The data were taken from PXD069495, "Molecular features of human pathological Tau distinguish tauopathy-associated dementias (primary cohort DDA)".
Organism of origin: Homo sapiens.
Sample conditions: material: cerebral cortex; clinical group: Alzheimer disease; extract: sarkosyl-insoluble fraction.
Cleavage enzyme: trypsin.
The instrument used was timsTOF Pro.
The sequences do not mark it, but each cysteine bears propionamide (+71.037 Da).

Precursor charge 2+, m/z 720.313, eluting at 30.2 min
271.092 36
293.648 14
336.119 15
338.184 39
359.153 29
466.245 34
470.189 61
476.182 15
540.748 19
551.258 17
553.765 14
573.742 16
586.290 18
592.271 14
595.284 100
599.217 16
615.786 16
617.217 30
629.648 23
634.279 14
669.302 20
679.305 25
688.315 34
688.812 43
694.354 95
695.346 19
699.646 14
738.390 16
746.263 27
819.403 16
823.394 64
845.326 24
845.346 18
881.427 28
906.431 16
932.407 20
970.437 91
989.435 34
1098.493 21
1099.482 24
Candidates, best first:
1. (fo)-EEAQMEVEQYR (80%)
Observed mass: 1438.611 Da
Ions assigned: y2 = 338.18, y3 = 466.25, y4 = 595.28, b5-H2O = 599.22, b5 = 617.22, y5 = 694.35, b6 = 746.26, y6 = 823.39, b7 = 845.33